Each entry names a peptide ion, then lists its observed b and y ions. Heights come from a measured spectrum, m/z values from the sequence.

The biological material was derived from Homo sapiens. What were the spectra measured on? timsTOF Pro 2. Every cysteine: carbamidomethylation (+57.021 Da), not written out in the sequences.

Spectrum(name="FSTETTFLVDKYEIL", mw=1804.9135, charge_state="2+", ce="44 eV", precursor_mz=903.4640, msms=[
    (1561.74,31,"b13"),
    (1432.70,62,"b12"),
    (1341.73,61,"y11"),
    (1240.68,83,"y10"),
    (1141.54,11,"b10"),
    (1139.63,31,"y9"),
    (1026.51,12,"b9"),
    (992.57,80,"y8"),
    (879.48,39,"y7"),
    (814.36,84,"b7"),
    (780.41,86,"y6"),
    (667.29,95,"b6"),
    (665.39,100,"y5"),
    (566.25,74,"b5"),
    (537.29,77,"y4"),
    (465.20,44,"b4"),
    (336.16,54,"b3"),
    (245.19,86,"y2")
])

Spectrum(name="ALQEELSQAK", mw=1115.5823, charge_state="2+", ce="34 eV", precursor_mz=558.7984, msms=[
    (1045.55,28,"y9"),
    (932.47,81,"y8"),
    (804.41,93,"y7"),
    (675.37,100,"y6"),
    (571.27,64,"b5"),
    (546.32,34,"y5"),
    (442.23,44,"b4"),
    (433.24,50,"y4"),
    (346.21,33,"y3"),
    (313.19,58,"b3")
])

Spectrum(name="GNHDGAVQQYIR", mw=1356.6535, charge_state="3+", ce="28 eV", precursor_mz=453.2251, msms=[
    (1049.54,20,"y9"),
    (907.40,34,"b9"),
    (806.45,17,"y6"),
    (707.38,54,"y5"),
    (651.28,24,"b7"),
    (579.32,89,"y4"),
    (552.22,100,"b6"),
    (481.18,27,"b5"),
    (451.27,43,"y3"),
    (424.16,31,"b4"),
    (309.13,41,"b3"),
    (288.20,51,"y2")
])

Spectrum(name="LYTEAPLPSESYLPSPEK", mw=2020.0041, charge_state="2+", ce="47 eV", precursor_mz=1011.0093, msms=[
    (1643.82,43,"y15"),
    (1514.77,61,"y14"),
    (1443.74,58,"y13"),
    (1346.68,43,"y12"),
    (1233.60,88,"y11"),
    (1188.58,61,"b11"),
    (1136.55,76,"y10"),
    (788.42,100,"b7"),
    (675.33,39,"b6"),
    (670.38,62,"y6"),
    (578.28,83,"b5"),
    (557.29,55,"y5"),
    (507.24,51,"b4"),
    (373.21,91,"y3"),
    (277.15,65,"b2")
])